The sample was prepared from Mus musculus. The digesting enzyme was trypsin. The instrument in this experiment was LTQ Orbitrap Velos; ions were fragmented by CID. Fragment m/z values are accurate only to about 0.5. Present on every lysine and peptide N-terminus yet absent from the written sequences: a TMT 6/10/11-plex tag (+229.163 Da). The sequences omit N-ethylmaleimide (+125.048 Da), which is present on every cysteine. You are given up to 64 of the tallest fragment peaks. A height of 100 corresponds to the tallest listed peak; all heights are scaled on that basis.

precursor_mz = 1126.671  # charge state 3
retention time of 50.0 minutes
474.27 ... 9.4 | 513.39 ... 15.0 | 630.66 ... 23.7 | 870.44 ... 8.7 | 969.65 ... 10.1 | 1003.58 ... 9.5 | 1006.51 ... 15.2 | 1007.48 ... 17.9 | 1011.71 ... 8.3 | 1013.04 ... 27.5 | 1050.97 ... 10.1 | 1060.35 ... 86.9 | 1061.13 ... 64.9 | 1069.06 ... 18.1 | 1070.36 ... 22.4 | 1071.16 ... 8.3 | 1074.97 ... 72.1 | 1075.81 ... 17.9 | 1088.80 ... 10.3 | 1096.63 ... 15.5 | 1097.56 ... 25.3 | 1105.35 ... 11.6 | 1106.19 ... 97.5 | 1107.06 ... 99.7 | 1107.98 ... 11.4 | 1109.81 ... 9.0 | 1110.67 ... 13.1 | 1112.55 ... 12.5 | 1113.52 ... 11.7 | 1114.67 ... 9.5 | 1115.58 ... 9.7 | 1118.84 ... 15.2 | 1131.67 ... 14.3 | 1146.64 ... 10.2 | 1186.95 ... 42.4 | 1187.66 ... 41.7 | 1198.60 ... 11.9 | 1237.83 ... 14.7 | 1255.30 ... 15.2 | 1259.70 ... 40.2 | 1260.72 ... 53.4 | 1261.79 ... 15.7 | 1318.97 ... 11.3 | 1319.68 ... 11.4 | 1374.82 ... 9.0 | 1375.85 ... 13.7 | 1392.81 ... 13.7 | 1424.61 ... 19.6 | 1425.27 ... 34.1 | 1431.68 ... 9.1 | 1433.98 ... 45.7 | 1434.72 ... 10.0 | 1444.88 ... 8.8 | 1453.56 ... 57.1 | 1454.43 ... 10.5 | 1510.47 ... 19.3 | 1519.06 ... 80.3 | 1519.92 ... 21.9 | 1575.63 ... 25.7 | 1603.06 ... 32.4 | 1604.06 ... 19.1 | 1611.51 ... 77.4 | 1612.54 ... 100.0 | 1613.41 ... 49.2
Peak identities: 1060.35 -> b13²⁺; 1186.95 -> y14²⁺; 1259.70 -> y8; 630.66 -> y8²⁺; 1424.61 -> y18²⁺ or b17-H2O²⁺; 1006.51 -> b7; 513.39 -> y4; 1375.85 -> y17²⁺; 1198.60 -> b15²⁺; 1318.97 -> y16²⁺; 1146.64 -> y7; 474.27 -> b2; 1109.81 -> y12²⁺; 1374.82 -> y9; 870.44 -> y5
Candidate peptides: {"IMGPNYTPGKKEDLYLKPIQR": 0.99}
Modifications: only the fixed ones
Elemental formula: C144[13C]16H261N33[15N]4O39S
Explained intensity: 19%
Bonds covered: 11 of 20
Precursor neutral mass: 3376.991 Da
Order taken from the database: I1-M2, G3-P4, Y6-T7, P8-G9, K10-E12, P18-R21